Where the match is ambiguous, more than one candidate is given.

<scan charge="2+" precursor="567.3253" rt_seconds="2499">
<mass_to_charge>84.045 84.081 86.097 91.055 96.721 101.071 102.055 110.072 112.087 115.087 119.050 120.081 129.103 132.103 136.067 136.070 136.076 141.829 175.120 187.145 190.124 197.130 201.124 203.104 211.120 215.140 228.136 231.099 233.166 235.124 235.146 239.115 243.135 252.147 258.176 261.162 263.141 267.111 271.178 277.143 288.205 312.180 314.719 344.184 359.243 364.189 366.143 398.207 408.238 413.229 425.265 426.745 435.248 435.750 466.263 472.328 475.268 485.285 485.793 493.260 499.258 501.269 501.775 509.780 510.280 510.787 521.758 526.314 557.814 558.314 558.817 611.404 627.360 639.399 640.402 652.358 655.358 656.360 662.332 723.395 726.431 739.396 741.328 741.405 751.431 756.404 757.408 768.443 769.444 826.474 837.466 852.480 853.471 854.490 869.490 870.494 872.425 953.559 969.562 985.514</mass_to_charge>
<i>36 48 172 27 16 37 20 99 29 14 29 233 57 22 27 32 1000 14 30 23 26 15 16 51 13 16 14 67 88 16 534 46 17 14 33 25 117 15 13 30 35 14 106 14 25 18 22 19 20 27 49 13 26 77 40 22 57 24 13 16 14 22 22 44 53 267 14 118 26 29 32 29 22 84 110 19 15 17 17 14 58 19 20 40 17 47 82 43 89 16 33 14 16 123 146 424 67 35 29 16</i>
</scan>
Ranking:
1. YVQDRIRAL (almost certain)
Error: +0.7 ppm
Backbone bonds with an ion: 7 of 8
Precursor neutral mass: 1132.636 Da
Order not shown by the fragments: Q3-D4
Ion assignments: y1 132.103, y3 359.243, y4 472.328, y5++ 314.719, y8++ 485.793, b2 263.141, b5 662.332, b7++ 466.263, b8++ 501.775, y5-NH3 611.404, y6-NH3 726.431, y7-NH3 854.490, y8-NH3 953.559, b6-H2O 757.408, a2 235.146, parent-NH3++ 558.817, int VQ 228.136, Imm-Q-NH3 84.045, Imm-L/I 86.097, Imm-Q 101.071, Imm-R-NH3 112.087, Imm-Y 136.076
Likely also present: YVTELTHRI (2+, m/z 566.31): y2 288.205, b3 364.189, y3 425.265, y4 526.314, y5 639.399, y6 768.443, y7 869.490

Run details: Source organism: Homo sapiens. Recorded for this sample: run type: fraction series; strain: SK-N-MC expressing HLA-A*02:01; material: cells; health: Ewing sarcoma; treatment: interferon gamma; dose: 100 IU/mL; time: 24 h; extract: HLA class I peptides (bb7.2 immunoprecipitation); fraction: 7. The analysis was done without digesting the sample with a protease. For these measurements the instrument was Orbitrap Fusion and fragmentation was done by HCD.